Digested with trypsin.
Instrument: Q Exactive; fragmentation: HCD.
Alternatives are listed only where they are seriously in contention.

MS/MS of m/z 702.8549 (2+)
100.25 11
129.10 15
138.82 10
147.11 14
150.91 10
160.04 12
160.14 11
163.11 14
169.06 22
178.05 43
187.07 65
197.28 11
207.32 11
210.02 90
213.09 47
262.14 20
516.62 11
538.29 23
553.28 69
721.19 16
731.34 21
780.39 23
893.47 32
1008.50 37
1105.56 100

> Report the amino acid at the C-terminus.
Residue: lysine (K).

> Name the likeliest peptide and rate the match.
1) EGLPDLNQYLDK: secure, 99%

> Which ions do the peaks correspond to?
y1+ +K 147.11, y2+ +D 262.14, y4+ +YL 538.29, y6+ +NQ 780.39, y7+ +L 893.47, y8+ +D 1008.50, y9+ +P 1105.56, y9++ 553.28, b2+ +EG 187.07, y1-H2O+ 129.10, b2-H2O+ 169.06, int PD 213.09, int PDLNQY 731.34

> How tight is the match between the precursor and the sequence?
m/z (calc) = 702.8539; error = +1.4 ppm.

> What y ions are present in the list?
y1, y2, y4, y6, y7, y8 and y9.